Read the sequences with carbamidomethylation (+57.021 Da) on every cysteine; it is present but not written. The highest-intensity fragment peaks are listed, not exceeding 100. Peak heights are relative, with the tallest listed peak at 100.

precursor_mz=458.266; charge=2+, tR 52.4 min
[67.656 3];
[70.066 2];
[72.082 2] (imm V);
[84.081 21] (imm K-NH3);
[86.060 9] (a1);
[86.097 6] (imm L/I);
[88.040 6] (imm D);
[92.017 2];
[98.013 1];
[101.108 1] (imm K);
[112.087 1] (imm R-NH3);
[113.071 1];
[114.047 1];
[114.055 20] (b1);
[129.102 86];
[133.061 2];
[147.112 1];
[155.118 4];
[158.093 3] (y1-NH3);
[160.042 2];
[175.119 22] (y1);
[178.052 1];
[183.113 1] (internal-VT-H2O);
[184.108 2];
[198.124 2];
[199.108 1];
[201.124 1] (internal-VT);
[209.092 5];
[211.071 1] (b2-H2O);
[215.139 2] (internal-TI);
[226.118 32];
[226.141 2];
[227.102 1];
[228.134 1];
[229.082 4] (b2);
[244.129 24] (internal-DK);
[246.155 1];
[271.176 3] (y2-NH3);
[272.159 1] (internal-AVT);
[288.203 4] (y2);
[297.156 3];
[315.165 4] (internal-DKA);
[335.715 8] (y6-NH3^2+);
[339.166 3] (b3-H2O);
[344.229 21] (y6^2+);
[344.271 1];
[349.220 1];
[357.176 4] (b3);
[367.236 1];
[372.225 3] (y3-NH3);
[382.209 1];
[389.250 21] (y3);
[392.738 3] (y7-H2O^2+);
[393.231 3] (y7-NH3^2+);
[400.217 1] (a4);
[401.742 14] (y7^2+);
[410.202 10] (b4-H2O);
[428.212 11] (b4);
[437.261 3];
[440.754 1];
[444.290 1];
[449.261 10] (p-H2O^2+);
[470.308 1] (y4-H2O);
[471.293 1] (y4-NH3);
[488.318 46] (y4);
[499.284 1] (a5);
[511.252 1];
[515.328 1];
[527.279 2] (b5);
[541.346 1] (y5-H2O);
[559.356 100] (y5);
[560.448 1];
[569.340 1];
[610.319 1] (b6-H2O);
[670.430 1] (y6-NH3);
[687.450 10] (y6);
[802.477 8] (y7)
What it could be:
- [Acetyl]-ADKAVTIR	99%
Modifications: acetylation on the N-terminus | Molecular formula: C39H70N12O13 | Theoretical neutral mass: 914.5185 Da | Share of listed intensity explained: 71% | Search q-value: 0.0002 | Order not fixed by the main ion series: none

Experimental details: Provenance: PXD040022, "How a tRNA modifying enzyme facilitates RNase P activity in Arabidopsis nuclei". Biological source: Nicotiana benthamiana. The study examines protein partners of Arabidopsis nuclear RNase P and RNase Z, focusing on the tRNA methyltransferase TRM1A. Tagged Arabidopsis TRM1A (CFP-HA) was transiently expressed in Nicotiana benthamiana leaves, alone or together with FLAG-tagged nuclear RNase Z (TRZ3), and co-purifying proteins were identified by immunoprecipitation and mass spectrometry in triplicate. Sample details: material: leaves; extract: immunoprecipitation. Cleavage enzyme: trypsin. Note that the instrument was Q Exactive.